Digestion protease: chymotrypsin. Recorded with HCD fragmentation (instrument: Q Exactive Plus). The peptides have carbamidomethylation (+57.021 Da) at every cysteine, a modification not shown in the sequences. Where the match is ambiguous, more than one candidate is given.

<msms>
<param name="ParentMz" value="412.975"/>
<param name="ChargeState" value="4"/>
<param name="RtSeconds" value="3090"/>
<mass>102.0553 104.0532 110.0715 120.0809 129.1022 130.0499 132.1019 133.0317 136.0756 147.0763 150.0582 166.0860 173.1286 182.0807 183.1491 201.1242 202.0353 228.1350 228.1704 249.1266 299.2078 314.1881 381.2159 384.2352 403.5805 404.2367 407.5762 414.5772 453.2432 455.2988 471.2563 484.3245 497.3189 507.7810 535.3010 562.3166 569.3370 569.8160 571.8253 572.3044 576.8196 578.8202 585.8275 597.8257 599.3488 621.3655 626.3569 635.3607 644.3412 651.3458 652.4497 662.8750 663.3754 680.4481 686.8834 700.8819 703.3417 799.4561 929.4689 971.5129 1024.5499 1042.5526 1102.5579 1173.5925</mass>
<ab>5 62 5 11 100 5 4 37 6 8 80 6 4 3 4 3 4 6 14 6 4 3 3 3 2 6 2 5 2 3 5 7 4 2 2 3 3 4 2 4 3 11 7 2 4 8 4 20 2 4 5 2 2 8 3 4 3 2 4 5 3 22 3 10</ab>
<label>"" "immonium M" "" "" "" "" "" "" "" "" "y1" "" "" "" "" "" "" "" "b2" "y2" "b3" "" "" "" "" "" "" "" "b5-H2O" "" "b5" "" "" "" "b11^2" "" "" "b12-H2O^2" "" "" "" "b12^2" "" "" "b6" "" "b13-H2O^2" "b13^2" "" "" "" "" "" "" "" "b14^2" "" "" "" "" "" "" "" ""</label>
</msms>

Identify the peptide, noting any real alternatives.
VKAGDKVKAGDSLMVM
Confidence in the match: 0.98

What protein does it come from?
Methylcrotonoyl-CoA carboxylase subunit alpha, mitochondrial (MCCC1, Q96RQ3), residues 662 to 677.

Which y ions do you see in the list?
y1 and y2.